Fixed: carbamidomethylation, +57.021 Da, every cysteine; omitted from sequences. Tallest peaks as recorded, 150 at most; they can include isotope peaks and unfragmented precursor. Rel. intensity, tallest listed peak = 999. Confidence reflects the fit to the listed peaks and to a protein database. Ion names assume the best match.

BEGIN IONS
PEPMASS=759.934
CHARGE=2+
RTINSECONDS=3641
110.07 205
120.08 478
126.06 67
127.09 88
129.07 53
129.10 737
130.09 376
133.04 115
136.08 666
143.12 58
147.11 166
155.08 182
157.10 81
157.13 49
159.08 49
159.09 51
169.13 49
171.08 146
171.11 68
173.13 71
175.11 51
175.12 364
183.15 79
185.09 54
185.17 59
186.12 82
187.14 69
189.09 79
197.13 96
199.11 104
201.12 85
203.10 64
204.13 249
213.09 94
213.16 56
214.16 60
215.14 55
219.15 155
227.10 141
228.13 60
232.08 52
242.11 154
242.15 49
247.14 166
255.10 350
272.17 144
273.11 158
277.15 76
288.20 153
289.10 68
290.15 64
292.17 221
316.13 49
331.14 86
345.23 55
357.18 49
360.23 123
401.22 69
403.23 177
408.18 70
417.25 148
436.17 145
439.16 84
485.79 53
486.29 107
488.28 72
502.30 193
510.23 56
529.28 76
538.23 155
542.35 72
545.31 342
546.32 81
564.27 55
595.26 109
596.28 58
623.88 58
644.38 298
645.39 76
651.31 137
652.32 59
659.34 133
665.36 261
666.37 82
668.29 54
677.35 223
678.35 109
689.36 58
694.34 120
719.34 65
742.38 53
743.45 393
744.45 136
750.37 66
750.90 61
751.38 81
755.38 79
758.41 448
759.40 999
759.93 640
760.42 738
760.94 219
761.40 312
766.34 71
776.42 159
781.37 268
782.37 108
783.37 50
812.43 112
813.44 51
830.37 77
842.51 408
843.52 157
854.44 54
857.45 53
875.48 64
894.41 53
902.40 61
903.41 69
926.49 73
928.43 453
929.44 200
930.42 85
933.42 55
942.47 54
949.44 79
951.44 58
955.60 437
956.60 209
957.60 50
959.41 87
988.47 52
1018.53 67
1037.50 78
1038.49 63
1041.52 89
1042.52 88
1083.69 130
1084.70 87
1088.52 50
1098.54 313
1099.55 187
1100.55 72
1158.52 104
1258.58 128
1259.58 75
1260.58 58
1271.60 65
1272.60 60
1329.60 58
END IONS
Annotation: y(1) +K at 147.11 | y(2) +G at 204.13 | y(4) +GV at 360.23 | y(5) +G at 417.25 | y(6) +A at 488.28 | y(7) +G at 545.31 | y(8) +V at 644.38 | y(9) +V at 743.45 | y(10) +V at 842.51 | y(11) +L at 955.60 | y(12) +K at 1083.69 | y(12)^2 at 542.35 | y(13)^2 +Y at 623.88 | b(2) +[Acetyl]-TE at 273.11 | b(3) +Y at 436.17 | b(4) +K at 564.27 | b(5) +L at 677.35 | b(6) +V at 776.42 | b(7) +V at 875.48 | y(1)-18 at 129.10 | y(1)-17 at 130.09 | y(2)-18 at 186.12 | b(2)-18 at 255.10 | b(5)-18 at 659.34 | a(3) at 408.18 | parent^2 at 759.93 | int VGA at 228.13 | imm(Y) at 136.08 | y(8) isotope at 645.39 | b(5) isotope at 678.35 | y(9) isotope at 744.45 | y(10) isotope at 843.52 | y(11) isotope at 956.60 | y(11) 2nd isotope at 957.60 | y(12) isotope at 1084.70
Assignment: [Acetyl]-TEYKLVVVGAGGVGK
Conf.: 0.99
Formula: C69H115N17O21; Calculated mass: 1517.8453 Da; Measured neutral mass: 1517.853 Da; Order taken from the database: T1-E2, G12-V13
Further peaks fit a co-eluting peptide: DGEHVIDQGDDGDNFYVIDR (3+), giving y(1) at 175.12 | y(2) at 290.15 | y(3) at 403.23 | b(4) at 439.16 | y(4) at 502.30 | b(5) at 538.23 | b(6) at 651.31 | y(5) at 665.36 | b(7) at 766.34 | y(6) at 812.43

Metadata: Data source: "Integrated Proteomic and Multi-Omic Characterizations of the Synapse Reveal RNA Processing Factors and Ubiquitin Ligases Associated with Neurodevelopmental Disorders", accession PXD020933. Organisms in this study: Homo sapiens and Mus musculus. Conditions of this sample: strain: hiPSC-derived induced neurons; material: induced neurons; time: 3 weeks; extract: postsynaptic density fraction. The protease here was trypsin. Fragment spectra were generated by HCD and measured on Q Exactive.